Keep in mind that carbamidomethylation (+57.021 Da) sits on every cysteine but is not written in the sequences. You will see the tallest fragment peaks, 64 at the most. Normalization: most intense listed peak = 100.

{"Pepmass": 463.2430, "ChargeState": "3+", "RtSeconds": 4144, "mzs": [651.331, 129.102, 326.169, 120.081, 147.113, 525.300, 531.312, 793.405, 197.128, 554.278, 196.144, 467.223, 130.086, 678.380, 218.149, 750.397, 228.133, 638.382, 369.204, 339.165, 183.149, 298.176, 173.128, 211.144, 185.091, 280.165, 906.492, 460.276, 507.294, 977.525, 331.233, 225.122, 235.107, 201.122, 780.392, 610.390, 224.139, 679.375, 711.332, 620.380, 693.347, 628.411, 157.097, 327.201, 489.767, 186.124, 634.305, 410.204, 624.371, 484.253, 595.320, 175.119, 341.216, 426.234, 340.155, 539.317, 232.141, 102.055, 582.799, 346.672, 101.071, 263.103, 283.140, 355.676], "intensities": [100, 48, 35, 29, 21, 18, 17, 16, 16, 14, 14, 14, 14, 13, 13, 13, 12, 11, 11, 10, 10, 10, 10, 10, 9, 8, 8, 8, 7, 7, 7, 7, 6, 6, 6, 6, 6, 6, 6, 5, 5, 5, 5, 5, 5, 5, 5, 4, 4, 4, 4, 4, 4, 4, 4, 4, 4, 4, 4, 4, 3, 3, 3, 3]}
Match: QLD(-h2o)AGKDFAELAK
Chance of being right: 0.75
Close rivals: anything else, 0.25
Measured neutral mass: 1386.707 Da
Peaks accounted for:
a(1): 101.071
imm E: 102.055
imm F: 120.081
y(1)-H2O: 129.102
y(1)-NH3: 130.086
y(1): 147.113
y(2)-NH3: 201.122
y(2): 218.149
b(2)-H2O: 224.139
b(2)-NH3: 225.122
y(3): 331.233
b(3): 339.165
b(7)-H2O^2: 346.672
b(7)^2: 355.676
b(4): 410.204
y(4): 460.276
b(5): 467.223
y(9)^2: 489.767
y(5): 531.312
b(6): 595.320
y(6): 678.380
y(7): 793.405

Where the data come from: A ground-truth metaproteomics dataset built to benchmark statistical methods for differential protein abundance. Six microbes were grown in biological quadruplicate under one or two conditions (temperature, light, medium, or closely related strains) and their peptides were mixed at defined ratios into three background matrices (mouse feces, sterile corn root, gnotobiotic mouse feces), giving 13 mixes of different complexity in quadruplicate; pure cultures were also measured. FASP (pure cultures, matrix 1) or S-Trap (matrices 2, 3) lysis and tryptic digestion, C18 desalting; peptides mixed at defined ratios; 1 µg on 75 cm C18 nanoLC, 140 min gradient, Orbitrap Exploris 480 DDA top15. Proteins were subjected to digestion with trypsin. Data were collected with HCD fragmentation on Orbitrap Exploris 480.